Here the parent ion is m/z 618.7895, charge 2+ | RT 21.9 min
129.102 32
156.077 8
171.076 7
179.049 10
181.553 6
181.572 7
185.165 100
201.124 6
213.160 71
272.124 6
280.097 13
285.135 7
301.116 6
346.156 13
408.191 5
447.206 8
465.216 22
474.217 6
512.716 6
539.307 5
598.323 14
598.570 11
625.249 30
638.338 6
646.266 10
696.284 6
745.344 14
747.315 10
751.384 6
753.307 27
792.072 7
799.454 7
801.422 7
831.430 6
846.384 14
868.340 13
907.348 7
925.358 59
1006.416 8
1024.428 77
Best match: VIVGDGAC[Carbamidomethyl]GKTC[Carbamidomethyl]
Posterior probability: 99%
Modifications: carbamidomethylation on C8 and carbamidomethylation on C12
Chemical formula: C49H85N15O18S2
Mass error: +0.5 ppm
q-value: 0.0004
Cleavage: one end was not made by the enzyme
Annotated peaks: 179.049 (y1), 185.165 (a2), 213.160 (b2), 272.124 (int VGD), 280.097 (y2), 301.116 (int GDGA), 346.156 (int C[Carbamidomethyl]GK), 408.191 (y3), 447.206 (y4-H2O), 465.216 (y4), 512.716 (y10++), 625.249 (y5), 696.284 (y6), 753.307 (y7), 868.340 (y8), 907.348 (y9-H2O), 925.358 (y9), 1006.416 (y10-H2O), 1024.428 (y10)

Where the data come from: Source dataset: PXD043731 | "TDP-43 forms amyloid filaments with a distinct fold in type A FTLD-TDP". organism=Homo sapiens. The protease here was chymotrypsin. MS2 spectra: HCD, acquired on Orbitrap Eclipse.